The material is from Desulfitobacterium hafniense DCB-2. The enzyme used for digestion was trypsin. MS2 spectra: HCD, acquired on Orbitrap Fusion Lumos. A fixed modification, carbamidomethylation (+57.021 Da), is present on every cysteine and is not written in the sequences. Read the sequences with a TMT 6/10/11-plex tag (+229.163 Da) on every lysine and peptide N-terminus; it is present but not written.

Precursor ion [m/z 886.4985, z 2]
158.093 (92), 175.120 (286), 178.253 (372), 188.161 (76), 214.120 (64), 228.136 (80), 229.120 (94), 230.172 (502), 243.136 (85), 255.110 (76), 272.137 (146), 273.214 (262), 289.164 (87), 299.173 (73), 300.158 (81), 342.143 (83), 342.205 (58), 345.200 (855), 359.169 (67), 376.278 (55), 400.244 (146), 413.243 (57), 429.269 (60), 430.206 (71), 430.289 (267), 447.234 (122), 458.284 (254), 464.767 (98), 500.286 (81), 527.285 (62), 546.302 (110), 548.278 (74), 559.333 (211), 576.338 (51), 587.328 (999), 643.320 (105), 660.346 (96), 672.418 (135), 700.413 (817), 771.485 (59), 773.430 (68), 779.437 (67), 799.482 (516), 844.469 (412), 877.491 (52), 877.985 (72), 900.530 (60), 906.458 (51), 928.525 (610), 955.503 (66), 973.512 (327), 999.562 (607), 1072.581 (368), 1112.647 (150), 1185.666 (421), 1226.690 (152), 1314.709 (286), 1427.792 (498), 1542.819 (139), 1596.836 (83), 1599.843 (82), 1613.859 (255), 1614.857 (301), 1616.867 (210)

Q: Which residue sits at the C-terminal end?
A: That is arginine (R).

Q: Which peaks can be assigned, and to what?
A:
175.120  y1 +R
289.164  y2 +N
447.234  y4 +AS
546.302  y5 +V
660.346  y6 +N
773.430  y7 +L
844.469  y8 +A
973.512  y9 +E
1072.581  y10 +V
1185.666  y11 +L
1314.709  y12 +E
1427.792  y13 +L
345.200  b1 +D
458.284  b2 +L
587.328  b3 +E
700.413  b4 +L
799.482  b5 +V
928.525  b6 +E
999.562  b7 +A
1112.647  b8 +L
1226.690  b9 +N
158.093  y1-NH3
272.137  y2-NH3
359.169  y3-NH3
430.206  y4-NH3
643.320  y6-NH3
955.503  y9-H2O
430.289  a2
559.333  a3
672.418  a4
771.485  a5
900.530  a6
877.491  precursor-H2O 2+
877.985  precursor-NH3 2+
214.120  internal-NV
228.136  internal-LN
229.120  internal-VE
243.136  internal-LE
299.173  internal-ALN
300.158  internal-VEA
342.205  internal-ELV
413.243  internal-LVEA
230.172  whole tag

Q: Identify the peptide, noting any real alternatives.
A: DLELVEALNVASNR
Match probability: 99%

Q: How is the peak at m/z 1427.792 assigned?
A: The ion observed at m/z 1427.792 is y13. It represents the last 13 residues (LELVEALNVASNR), charge 1+.

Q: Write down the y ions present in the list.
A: y1, y2, y4, y5, y6, y7, y8, y9, y10, y11, y12 and y13.

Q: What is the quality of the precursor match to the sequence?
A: The computed m/z is 886.4912; the error is therefore +8.2 ppm.

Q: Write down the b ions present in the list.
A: b1, b2, b3, b4, b5, b6, b7, b8 and b9.